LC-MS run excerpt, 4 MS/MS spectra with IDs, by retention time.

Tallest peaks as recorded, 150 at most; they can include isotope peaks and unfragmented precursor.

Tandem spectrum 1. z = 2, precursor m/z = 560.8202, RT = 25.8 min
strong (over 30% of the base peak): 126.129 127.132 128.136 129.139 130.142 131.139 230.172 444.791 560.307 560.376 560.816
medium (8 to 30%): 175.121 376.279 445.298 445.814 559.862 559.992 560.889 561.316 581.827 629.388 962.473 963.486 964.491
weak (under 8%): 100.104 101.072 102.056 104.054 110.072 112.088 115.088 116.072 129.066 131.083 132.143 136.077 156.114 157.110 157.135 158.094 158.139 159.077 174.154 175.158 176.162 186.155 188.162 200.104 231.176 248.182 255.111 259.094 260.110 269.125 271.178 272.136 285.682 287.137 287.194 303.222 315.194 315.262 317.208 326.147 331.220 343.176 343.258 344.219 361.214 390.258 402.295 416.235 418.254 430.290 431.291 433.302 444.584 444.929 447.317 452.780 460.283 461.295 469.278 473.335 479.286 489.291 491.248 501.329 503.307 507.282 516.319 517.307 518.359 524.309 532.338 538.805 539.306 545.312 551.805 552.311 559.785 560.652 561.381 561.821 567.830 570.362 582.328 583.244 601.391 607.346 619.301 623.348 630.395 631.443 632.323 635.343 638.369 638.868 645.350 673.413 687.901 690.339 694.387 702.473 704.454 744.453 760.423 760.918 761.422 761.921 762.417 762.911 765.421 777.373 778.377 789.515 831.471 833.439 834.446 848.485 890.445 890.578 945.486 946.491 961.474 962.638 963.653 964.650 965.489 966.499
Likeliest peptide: (+229.16)-LSAQMANR as its M+1 isotope
Match confidence: 0.99
Formula: C43[13C]4H83N14[15N]O14S
Explained intensity: 56%
Peak identities: 128.14 (reporter ion); 129.14 (reporter ion); 127.13 (reporter ion); 126.13 (reporter ion); 131.14 (reporter ion); 130.14 (reporter ion); 230.17 (cleaved tag); 175.12 (y1); 629.39 (b4); 760.42 (b5); 761.42 (b5 iso1); 158.09 (y1-NH3); 777.37 (y7); 501.33 (b3); 104.05 (imm. M); 101.07 (imm. Q); 343.26 (b1); 430.29 (b2); 551.81 (prec-NH3++); 112.09 (imm. R-NH3); 272.14 (y2-NH3); 287.14 (int(SAQ)); 315.26 (a1); 231.18 (cleaved tag iso1); 630.40 (b4 iso1); 831.47 (b6); 601.39 (a4); 132.14 (reporter ion iso1); 690.34 (y6); 157.11 (y1-H2O); 269.13 (int(SAQ-H2O)); 473.34 (a3); 491.25 (y4); 619.30 (y5); 778.38 (y7 iso1); 343.18 (y3-NH3); 552.31 (prec-NH3++ iso1); 402.30 (a2); 431.29 (b2 iso1)

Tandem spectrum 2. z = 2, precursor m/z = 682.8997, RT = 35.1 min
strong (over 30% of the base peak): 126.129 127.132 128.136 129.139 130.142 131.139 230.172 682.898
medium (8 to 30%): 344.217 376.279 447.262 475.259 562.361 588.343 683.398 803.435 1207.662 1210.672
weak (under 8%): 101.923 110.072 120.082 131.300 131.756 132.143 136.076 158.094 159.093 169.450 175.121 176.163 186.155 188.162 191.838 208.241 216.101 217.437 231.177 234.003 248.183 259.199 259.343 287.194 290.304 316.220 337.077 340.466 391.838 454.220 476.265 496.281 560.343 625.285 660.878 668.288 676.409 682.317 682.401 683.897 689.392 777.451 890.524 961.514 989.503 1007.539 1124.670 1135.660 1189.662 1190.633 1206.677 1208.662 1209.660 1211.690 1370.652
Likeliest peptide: (+229.16)-GGMLTNWK(+229.16)
Match confidence: 0.99
Formula: C56[13C]8H103N13[15N]2O15S
Explained intensity: 86%
Peak identities: 131.14 (reporter ion); 128.14 (reporter ion); 126.13 (reporter ion); 127.13 (reporter ion); 130.14 (reporter ion); 129.14 (reporter ion); 682.90 (prec++); 230.17 (cleaved tag); 683.40 (prec++ iso1); 475.26 (b3); 376.28 (y1); 803.44 (b6); 588.34 (b4); 447.26 (a3); 344.22 (b2); 562.36 (y2); 777.45 (y4); 676.41 (y3); 689.39 (b5); 683.90 (prec++ iso2); 287.19 (b1); 159.09 (imm. W); 132.14 (reporter ion iso1); 316.22 (a2); 231.18 (cleaved tag iso1); 259.20 (a1); 476.27 (b3 iso1); 216.10 (int(TN))

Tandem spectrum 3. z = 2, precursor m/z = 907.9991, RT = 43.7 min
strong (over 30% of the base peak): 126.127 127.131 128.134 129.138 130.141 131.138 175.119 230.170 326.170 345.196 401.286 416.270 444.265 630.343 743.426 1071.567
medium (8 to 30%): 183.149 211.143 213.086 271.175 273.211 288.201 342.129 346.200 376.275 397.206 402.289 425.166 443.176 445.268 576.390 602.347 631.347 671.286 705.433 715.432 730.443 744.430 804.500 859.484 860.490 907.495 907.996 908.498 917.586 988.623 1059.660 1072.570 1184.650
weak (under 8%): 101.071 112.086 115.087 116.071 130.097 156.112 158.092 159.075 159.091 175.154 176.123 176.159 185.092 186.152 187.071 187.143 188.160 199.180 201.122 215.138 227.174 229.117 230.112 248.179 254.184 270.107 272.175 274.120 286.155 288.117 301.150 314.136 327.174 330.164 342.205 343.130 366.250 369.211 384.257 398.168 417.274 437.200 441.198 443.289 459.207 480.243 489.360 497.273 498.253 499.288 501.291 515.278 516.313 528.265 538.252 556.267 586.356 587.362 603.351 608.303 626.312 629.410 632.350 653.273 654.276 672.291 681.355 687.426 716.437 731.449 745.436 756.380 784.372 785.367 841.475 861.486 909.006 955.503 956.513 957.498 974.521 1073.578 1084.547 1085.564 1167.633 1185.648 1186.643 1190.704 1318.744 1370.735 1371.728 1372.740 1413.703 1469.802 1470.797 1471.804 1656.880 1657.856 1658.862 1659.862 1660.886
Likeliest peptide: (+229.16)-DVWLPDETLDLIR as its M+1 isotope
Match confidence: 0.90
Formula: C80[13C]4H133N18[15N]O25
Explained intensity: 83%
Peak identities: 345.20 (b1); 127.13 (reporter ion); 128.13 (reporter ion); 131.14 (reporter ion); 129.14 (reporter ion); 126.13 (reporter ion); 130.14 (reporter ion); 444.27 (b2); 630.34 (b3); 401.29 (y3); 175.12 (y1); 743.43 (b4); 326.17 (int(LPD)); 230.17 (cleaved tag); 416.27 (a2); 1071.57 (y9); 908.00 (prec++ iso1); 859.48 (y7); 183.15 (int(LP-CO)); 631.35 (b3 iso1); 907.50 (prec++); 1072.57 (y9 iso1); 602.35 (a3); 744.43 (b4 iso1); 342.13 (int(PDE)); 671.29 (int(PDETLD)); 346.20 (b1 iso1); 213.09 (int(PD)); 445.27 (b2 iso1); 402.29 (y3 iso1); 860.49 (y7 iso1); 715.43 (a4); 211.14 (int(LP)); 908.50 (prec++ iso2); 443.18 (int(PDET)); 271.18 (y2-NH3); 730.44 (y6); 288.20 (y2); 1184.65 (y10); 229.12 (int(LD)); 199.18 (int(LI-CO)); 330.16 (int(TLD)); 1371.73 (y11 iso1); 1370.74 (y11); 603.35 (a3 iso1); 417.27 (a2 iso1); 158.09 (y1-NH3); 159.09 (imm. W); 672.29 (int(PDETLD) iso1); 1185.65 (y10 iso1); 1073.58 (y9 iso2); 955.50 (b6); 1470.80 (y12 iso1); 731.45 (y6 iso1); 632.35 (b3 iso2); 516.31 (y4); 1084.55 (b7); 716.44 (a4 iso1); 1413.70 (b10); 974.52 (y8); 1469.80 (y12); 956.51 (b6 iso1); 272.18 (y2-NH3 iso1); 1372.74 (y11 iso2); 286.16 (int(VW)); 384.26 (y3-NH3); 176.12 (y1 iso1); 909.01 (prec++ iso3); 201.12 (int(LD-CO)); 861.49 (y7 iso2); 227.17 (int(LI)); 343.13 (int(PDE) iso1); 112.09 (imm. R-NH3); 327.17 (int(LPD) iso1); 185.09 (int(PD-CO)); 745.44 (b4 iso2); 187.14 (int(TL-CO)); 841.48 (y7-H2O); 1186.64 (y10 iso2); 499.29 (y4-NH3); 459.21 (int(DETL)); 215.14 (int(TL)); 1471.80 (y12 iso2)

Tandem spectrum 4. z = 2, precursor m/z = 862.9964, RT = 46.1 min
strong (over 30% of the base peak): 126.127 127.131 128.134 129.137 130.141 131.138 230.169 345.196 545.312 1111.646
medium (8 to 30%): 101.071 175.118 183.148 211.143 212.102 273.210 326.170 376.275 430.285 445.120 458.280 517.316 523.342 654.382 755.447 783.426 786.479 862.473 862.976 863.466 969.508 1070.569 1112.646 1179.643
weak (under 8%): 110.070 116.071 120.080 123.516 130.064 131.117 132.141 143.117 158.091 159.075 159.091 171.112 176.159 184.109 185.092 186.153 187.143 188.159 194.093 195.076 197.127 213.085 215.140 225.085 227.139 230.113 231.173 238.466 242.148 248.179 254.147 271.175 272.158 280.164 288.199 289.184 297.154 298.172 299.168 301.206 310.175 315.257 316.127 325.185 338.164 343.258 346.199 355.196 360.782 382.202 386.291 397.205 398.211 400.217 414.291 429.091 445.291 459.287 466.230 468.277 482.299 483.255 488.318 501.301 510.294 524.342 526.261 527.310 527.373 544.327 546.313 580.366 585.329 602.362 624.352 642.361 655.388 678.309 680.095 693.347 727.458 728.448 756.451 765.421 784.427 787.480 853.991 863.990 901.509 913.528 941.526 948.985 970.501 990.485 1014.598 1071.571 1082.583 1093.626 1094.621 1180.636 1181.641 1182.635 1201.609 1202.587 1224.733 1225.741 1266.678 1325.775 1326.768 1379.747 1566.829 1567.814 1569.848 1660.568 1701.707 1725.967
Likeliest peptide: (+229.16)-DLSPLWEMFK(+229.16) as its M+1 isotope
Match confidence: 0.90
Formula: C76[13C]8H128N14[15N]2O20S
Explained intensity: 67%
Peak identities: 127.13 (reporter ion); 129.14 (reporter ion); 131.14 (reporter ion); 126.13 (reporter ion); 128.13 (reporter ion); 130.14 (reporter ion); 345.20 (b1); 230.17 (cleaved tag); 545.31 (b3); 862.47 (prec++); 458.28 (b2); 376.28 (y1); 862.98 (prec++ iso1); 430.29 (a2); 654.38 (y3); 755.45 (b5); 1179.64 (y7); 523.34 (y2); 517.32 (a3); 783.43 (y4); 1070.57 (b7); 969.51 (y5); 120.08 (imm. F); 346.20 (b1 iso1); 941.53 (b6); 546.31 (b3 iso1); 1180.64 (y7 iso1); 159.09 (imm. W); 526.26 (int(PLWE)); 756.45 (b5 iso1); 231.17 (cleaved tag iso1); 727.46 (a5); 655.39 (y3 iso1); 1266.68 (y8); 913.53 (a6); 459.29 (b2 iso1); 132.14 (reporter ion iso1); 1071.57 (b7 iso1); 784.43 (y4 iso1); 1201.61 (b8); 642.36 (b4); 1181.64 (y7 iso2); 524.34 (y2 iso1); 765.42 (y4-H2O); 624.35 (b4-H2O); 1379.75 (y9); 1082.58 (y6); 1182.64 (y7 iso3)

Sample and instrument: TMT-labelled peptides; LC-MS/MS with Top10 HCD, isolation window 2, stepped collision energy 45, 60 min gradient. Enzyme: trypsin. How were the ions fragmented? By HCD.